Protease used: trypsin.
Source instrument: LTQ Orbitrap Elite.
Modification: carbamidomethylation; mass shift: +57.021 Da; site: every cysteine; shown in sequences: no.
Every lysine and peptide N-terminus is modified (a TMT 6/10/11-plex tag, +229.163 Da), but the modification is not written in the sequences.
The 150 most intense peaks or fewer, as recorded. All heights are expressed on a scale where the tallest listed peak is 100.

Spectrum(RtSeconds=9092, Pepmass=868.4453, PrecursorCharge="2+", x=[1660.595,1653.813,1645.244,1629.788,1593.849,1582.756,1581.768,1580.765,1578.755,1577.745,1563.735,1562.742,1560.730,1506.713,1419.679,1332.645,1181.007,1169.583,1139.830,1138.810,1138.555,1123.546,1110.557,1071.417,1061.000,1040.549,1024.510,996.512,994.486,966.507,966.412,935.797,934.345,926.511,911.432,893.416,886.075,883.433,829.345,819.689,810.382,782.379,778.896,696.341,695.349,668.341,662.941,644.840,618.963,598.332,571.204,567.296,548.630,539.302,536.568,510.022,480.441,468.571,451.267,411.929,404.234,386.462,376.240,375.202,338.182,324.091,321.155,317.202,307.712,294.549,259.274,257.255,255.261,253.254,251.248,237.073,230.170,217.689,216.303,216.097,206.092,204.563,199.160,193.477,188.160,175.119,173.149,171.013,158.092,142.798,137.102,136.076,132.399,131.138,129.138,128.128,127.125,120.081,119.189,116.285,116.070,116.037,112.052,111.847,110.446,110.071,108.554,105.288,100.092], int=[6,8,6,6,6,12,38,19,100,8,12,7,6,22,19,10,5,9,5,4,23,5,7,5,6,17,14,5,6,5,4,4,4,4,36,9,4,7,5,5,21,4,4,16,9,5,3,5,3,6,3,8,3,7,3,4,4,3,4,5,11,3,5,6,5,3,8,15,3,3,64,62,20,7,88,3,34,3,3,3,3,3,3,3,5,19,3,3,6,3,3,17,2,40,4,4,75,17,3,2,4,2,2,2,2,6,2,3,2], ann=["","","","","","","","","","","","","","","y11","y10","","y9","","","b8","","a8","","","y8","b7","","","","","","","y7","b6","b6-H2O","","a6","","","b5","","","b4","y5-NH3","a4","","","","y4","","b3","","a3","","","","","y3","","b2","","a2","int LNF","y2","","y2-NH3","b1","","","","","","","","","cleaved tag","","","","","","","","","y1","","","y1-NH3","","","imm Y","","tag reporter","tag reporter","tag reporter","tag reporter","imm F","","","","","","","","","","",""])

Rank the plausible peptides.
SSYENTLNFLYR (0.99)

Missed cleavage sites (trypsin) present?
Missed sites: 0.

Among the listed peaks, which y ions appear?
y1, y2, y3, y4, y7, y8, y9, y10 and y11.

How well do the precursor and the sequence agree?
theoretical_mz=868.4463; error=-1.1 ppm.

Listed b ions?
b1, b2, b3, b4, b5, b6, b7 and b8.